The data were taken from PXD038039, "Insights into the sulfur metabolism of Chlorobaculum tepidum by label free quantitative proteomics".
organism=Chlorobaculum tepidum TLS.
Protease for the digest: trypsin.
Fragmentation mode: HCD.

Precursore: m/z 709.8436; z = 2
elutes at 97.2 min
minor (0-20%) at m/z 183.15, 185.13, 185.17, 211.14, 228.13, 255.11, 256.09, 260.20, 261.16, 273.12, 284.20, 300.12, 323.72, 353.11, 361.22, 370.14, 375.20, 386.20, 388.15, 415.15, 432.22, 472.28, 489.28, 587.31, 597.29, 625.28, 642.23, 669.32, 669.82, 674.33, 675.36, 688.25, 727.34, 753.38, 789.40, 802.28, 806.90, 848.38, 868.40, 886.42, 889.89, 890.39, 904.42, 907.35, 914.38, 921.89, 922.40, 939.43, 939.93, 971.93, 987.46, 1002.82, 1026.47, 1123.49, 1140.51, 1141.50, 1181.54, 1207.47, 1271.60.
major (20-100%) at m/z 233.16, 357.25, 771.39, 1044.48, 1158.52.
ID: FLNGTDPSDDPLK (confidence 99%)
Error: +0.1 ppm
Explained intensity: 73%
Residues whose order the peaks leave open: L12-K13
Interpreted peaks: 260.20 (y(2) +LK), 357.25 (y(3) +P), 472.28 (y(4) +D), 587.31 (y(5) +D), 674.33 (y(6) +S), 771.39 (y(7) +P), 386.20 (y(7)(2+)), 886.42 (y(8) +D), 987.46 (y(9) +T), 1044.48 (y(10) +G), 1158.52 (y(11) +N), 1271.60 (y(12) +L), 261.16 (b(2) +FL), 375.20 (b(3) +N), 432.22 (b(4) +G), 753.38 (y(7)-18), 868.40 (y(8)-18), 1026.47 (y(10)-18), 1140.51 (y(11)-18), 727.34 (b(7)-18), 233.16 (a(2)), 183.15 (int. PL-28), 211.14 (int. PL), 228.13 (int. LN), 255.11 (int. NGT-18), 273.12 (int. NGT), 300.12 (int. DPS), 388.15 (int. NGTD), 415.15 (int. DPSD), 625.28 (int. PSDDPL)